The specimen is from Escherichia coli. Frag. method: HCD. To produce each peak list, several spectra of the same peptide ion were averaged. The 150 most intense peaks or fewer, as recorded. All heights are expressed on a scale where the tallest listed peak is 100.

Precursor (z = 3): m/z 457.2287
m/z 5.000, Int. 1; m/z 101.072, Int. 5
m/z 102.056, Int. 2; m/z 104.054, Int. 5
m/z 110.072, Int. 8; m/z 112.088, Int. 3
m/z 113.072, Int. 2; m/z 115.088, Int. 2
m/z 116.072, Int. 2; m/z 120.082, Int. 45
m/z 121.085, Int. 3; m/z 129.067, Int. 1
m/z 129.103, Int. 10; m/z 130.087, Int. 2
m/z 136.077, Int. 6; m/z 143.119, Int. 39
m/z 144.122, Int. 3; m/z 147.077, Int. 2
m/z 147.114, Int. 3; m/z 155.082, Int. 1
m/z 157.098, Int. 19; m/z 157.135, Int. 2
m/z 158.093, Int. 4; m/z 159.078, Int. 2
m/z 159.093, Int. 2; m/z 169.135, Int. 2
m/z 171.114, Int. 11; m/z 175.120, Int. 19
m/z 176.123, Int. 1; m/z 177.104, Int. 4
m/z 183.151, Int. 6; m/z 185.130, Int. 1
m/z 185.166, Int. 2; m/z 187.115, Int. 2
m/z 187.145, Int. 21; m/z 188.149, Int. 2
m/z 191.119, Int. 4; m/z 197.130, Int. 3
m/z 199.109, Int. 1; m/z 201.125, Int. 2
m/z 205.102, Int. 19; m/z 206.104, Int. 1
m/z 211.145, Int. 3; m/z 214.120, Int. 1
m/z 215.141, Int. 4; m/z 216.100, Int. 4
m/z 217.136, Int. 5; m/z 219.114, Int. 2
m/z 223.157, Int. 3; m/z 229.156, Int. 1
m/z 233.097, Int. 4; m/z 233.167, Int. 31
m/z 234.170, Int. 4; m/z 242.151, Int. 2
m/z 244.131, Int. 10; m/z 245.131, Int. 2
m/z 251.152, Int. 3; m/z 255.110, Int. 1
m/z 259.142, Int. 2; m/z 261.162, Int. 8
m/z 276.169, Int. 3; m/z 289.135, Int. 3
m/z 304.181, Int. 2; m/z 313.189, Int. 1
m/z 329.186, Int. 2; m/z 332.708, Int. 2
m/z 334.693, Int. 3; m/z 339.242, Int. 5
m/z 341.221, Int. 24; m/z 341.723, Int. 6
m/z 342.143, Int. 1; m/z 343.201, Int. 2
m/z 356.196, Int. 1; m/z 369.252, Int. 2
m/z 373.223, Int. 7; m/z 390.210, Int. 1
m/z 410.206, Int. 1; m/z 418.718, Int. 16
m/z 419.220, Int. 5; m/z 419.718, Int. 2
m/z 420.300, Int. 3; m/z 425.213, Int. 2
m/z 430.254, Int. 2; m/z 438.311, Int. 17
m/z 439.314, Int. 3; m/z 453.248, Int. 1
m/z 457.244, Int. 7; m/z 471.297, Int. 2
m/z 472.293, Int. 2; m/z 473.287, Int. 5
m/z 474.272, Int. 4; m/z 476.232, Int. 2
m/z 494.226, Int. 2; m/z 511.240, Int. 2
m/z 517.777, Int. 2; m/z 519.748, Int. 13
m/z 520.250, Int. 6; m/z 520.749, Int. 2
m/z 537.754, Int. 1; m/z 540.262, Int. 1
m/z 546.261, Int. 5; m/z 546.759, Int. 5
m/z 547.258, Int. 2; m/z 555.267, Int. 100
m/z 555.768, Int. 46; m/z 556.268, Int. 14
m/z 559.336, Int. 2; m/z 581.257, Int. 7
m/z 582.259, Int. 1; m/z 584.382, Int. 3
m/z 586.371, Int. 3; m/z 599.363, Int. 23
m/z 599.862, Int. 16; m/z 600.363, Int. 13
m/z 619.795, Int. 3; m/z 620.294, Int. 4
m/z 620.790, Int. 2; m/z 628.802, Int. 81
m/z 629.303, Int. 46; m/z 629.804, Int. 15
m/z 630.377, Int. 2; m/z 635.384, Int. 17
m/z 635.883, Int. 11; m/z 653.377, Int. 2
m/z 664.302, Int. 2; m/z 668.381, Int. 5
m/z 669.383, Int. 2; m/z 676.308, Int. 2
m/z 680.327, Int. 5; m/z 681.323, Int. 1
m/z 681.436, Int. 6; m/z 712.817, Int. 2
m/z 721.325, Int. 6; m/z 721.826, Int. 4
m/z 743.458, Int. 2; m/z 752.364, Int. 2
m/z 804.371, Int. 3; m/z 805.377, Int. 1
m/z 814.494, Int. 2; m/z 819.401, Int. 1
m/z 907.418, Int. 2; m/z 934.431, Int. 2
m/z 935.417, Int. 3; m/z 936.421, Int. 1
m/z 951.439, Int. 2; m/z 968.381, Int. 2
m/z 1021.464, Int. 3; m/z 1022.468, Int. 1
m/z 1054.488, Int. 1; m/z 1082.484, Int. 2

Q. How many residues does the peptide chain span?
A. 12 residues long.

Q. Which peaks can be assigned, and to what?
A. immonium M = 104.054; immonium R-NH3 = 112.088; immonium F = 120.082; immonium F M+1 = 121.085; y(1)-NH3 = 158.093; AS internal = 159.078; y(1) = 175.120; y(1) M+1 = 176.123; FA-CO internal = 191.119; FA internal = 219.114; a(2) = 233.167; a(2) M+1 = 234.170; VSG internal = 244.131; VSG internal M+1 = 245.131; b(2) = 261.162; y(2)-NH3 = 289.135; y(7)-NH3++ = 410.206; y(7)++ = 418.718; y(7)++ M+1 = 419.220; y(7)++ M+2 = 419.718; y(8)++ = 476.232; y(4) = 494.226; y(9)-NH3++ = 511.240; y(9)++ = 519.748; y(9)++ M+1 = 520.250; y(9)++ M+2 = 520.749; y(10)-H2O++ = 546.261; y(10)-H2O++ M+1 = 546.759; y(10)-H2O++ M+2 = 547.258; y(10)++ = 555.267; y(10)++ M+1 = 555.768; y(10)++ M+2 = 556.268; y(5) = 581.257; y(5) M+1 = 582.259; y(11)-H2O++ = 619.795; y(11)-NH3++ = 620.294; y(11)-NH3++ M+1 = 620.790; y(11)++ = 628.802; y(11)++ M+1 = 629.303; y(11)++ M+2 = 629.804; y(6) = 680.327; y(6) M+1 = 681.323; y(7)-NH3 = 819.401; y(8)-NH3 = 934.431; y(9)-NH3 = 1021.464; y(9)-NH3 M+1 = 1022.468

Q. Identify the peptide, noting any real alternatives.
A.
* IFASDRVSGMMR (confidence 0.99)

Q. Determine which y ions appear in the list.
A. y1, y4, y5, y6, y7, y8, y9, y10 and y11.

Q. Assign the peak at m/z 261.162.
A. m/z: 261.162 | Ion: b(2) | Description: the first 2 residues (IF), charge 1+

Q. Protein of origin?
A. Protein translocase subunit SecA (secA, P10408), residues 597 to 608.

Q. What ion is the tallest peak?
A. That's y(10)++ at m/z 555.267, in other words the last 10 residues (ASDRVSGMMR), charge 2+.